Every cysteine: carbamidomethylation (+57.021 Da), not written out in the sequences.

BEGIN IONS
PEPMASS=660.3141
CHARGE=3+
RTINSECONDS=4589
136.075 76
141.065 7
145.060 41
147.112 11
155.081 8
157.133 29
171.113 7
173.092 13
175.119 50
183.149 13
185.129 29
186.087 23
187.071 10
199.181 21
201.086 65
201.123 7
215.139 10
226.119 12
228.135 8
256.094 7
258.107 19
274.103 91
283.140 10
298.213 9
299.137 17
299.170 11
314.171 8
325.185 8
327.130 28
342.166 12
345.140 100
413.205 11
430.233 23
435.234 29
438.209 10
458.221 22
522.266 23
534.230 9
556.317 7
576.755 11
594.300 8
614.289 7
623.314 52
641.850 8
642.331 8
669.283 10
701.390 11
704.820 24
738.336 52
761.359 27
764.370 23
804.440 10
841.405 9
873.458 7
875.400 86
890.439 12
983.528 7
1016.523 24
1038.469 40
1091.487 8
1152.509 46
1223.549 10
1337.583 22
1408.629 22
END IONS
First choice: SGEAIIANANYHDTSPYR (confident)
Mods: none | Mass error: +1.2 ppm | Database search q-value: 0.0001 | Order taken from the database: S1-G2, P16-Y17
Peak assignments: 136.075 (Y immonium), 145.060 (b2+), 157.133 (internal AI-CO), 173.092 (internal EA-CO), 175.119 (y1+), 185.129 (internal AI), 186.087 (internal AN), 187.071 (internal GE), 201.086 (internal EA), 256.094 (b3-H2O+), 258.107 (internal GEA), 274.103 (b3+), 298.213 (internal AII), 299.170 (internal IAN), 314.171 (internal EAI), 327.130 (b4-H2O+), 345.140 (b4+), 430.233 (a5+), 435.234 (y3+), 438.209 (y7++), 458.221 (b5+), 522.266 (y4+), 576.755 (y9++), 623.314 (y5+), 704.820 (y12++), 738.336 (y6+), 761.359 (y13++), 875.400 (y7+), 1038.469 (y8+), 1152.509 (y9+), 1223.549 (y10+), 1337.583 (y11+), 1408.629 (y12+)

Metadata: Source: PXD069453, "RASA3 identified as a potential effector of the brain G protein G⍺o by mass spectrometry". Species sampled: Mus musculus. Sample conditions: material: whole brain lysate immunoprecipitate; treatment: anti-Gαo IP, GTPγS; dose: 100 µM nucleotide; extract: gel plug in-gel tryptic digest. The digesting enzyme was trypsin. How were the spectra acquired? On Q Exactive Plus, using HCD.